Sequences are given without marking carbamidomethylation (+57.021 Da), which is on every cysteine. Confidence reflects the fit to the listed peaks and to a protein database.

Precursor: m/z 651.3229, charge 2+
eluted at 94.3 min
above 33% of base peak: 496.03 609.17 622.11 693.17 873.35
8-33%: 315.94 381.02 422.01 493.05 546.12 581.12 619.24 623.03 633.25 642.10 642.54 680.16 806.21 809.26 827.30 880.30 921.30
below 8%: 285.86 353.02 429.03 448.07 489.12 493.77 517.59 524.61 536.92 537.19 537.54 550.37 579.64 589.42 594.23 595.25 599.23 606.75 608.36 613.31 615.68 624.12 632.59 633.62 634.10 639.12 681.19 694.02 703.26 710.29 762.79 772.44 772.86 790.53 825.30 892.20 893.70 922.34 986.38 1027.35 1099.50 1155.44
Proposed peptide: (-17.03)-QVGLDIAEAM(+15.99)QK
P(correct): 99%
Formula: C55H92N14O20S
Calculated monoisotopic mass: 1300.6333 Da
Intensity explained: 66%
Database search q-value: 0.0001
Observed mass: 1300.631 Da
Interpreted peaks: 353.02 [a4]; 381.02 [b4]; 422.01 [y3]; 493.05 [y4]; 496.03 [b5]; 517.59 [y9(2+)]; 546.12 [y10(2+)]; 581.12 [a6]; 609.17 [b6]; 622.11 [y5]; 623.03 [y5 13C]; 642.10 [precursor-18(2+)]; 680.16 [b7]; 681.19 [b7 13C]; 693.17 [y6]; 694.02 [y6 13C]; 806.21 [y7]; 809.26 [b8]; 880.30 [b9]; 921.30 [y8]; 922.34 [y8 13C]; 1027.35 [b10]; 1155.44 [b11]

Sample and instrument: The sample was taken from Rhizobium cf. leguminosarum. The study examines how Rhizobium leguminosarum metabolises sulfoquinovose by comparing whole-cell proteomes of cultures grown with and without sulfoquinovose. Five biological replicates per growth condition were analysed by label-free quantification. Conditions of this sample: material: whole cell lysate; treatment: sulfoquinovose. Cleaved with trypsin. Note that the data were acquired on LTQ Orbitrap Elite with CID fragmentation. Fragment masses are of low resolution, good to about 0.5 m/z.